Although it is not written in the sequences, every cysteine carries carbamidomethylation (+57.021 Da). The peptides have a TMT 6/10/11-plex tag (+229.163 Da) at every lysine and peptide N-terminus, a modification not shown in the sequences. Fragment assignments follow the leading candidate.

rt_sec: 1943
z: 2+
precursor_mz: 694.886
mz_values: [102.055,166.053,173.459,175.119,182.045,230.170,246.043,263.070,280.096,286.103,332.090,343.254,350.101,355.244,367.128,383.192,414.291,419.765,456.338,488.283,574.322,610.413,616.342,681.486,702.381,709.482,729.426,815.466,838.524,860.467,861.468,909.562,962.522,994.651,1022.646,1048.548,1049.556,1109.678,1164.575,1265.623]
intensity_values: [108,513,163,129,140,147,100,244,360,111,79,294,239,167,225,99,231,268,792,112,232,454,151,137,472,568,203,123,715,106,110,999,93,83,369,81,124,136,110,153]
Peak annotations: {"166.053": "y1 +M[Oxidation]", "280.096": "y2 +N", "367.128": "y3 +S", "343.254": "b1 +I", "456.338": "b2 +L", "610.413": "b4 +PG", "709.482": "b5 +V", "838.524": "b6 +E", "909.562": "b7 +A", "1022.646": "b8 +L", "1109.678": "b9 +S", "263.070": "y2-NH3", "350.101": "y3-NH3", "681.486": "a5", "994.651": "a8", "383.192": "internal-PGVE", "102.055": "Imm-E", "230.170": "cleaved tag"}
Peptide candidates:
* ILPGVEALSNM[Oxidation] (confident)
Modifications: oxidation on M11
Elemental formula: C58[13C]4H106N13[15N]O19S
Calculated mass: 1387.7584 Da
Matched intensity: 65%
Protein's organism: Homo sapiens
Residues whose order the peaks leave open: P3-G4
Apparently also in the isolation window: ALCQITDSTMLQAIER (3+, m/z 693.70): y1 175.119, b2 414.291, y4 488.283, b3 574.322, y5 616.342, b4 702.381, y6 729.426, b5 815.466, y7 860.467, y9 1048.548

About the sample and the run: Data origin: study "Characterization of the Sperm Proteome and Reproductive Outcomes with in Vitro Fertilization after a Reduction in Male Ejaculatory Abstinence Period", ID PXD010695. Source species: Homo sapiens. The proteins had been digested by trypsin. Fragmentation was carried out by HCD, with Orbitrap Fusion as the instrument.